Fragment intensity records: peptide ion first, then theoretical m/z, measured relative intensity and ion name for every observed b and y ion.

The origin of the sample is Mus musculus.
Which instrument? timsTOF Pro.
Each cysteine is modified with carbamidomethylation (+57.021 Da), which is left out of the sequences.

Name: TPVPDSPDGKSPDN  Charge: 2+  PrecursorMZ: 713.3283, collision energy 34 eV
<pre>
298.176 ... 415 "b3"
345.140 ... 818 "y3"
395.229 ... 921 "b4"
432.173 ... 285 "y4"
597.288 ... 999 "b6"
617.289 ... 700 "y6"
809.368 ... 519 "b8"
829.369 ... 389 "y8"
866.389 ... 545 "b9"
916.401 ... 804 "y9"
994.484 ... 298 "b10"
1031.428 ... 182 "y10"
1081.516 ... 234 "b11"
</pre>

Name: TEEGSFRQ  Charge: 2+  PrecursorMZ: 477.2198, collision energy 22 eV
<pre>
360.140 ... 792 "b3"
417.162 ... 999 "b4"
450.246 ... 500 "y3"
504.194 ... 755 "b5"
537.278 ... 621 "y4"
594.299 ... 950 "y5"
723.342 ... 779 "y6"
807.363 ... 524 "b7"
852.385 ... 609 "y7"
</pre>

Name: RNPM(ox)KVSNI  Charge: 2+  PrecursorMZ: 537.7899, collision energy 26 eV
<pre>
432.245 ... 677 "y4"
515.240 ... 660 "b4"
560.340 ... 965 "y5"
643.334 ... 559 "b5"
707.376 ... 999 "y6"
742.403 ... 339 "b6"
804.428 ... 830 "y7"
829.435 ... 796 "b7"
</pre>

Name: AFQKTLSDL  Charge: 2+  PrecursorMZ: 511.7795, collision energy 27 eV
<pre>
334.161 ... 348 "y3"
475.266 ... 292 "b4"
548.293 ... 370 "y5"
576.314 ... 248 "b5"
676.388 ... 508 "y6"
689.398 ... 243 "b6"
776.430 ... 215 "b7"
804.446 ... 999 "y7"
891.457 ... 155 "b8"
951.515 ... 171 "y8"
</pre>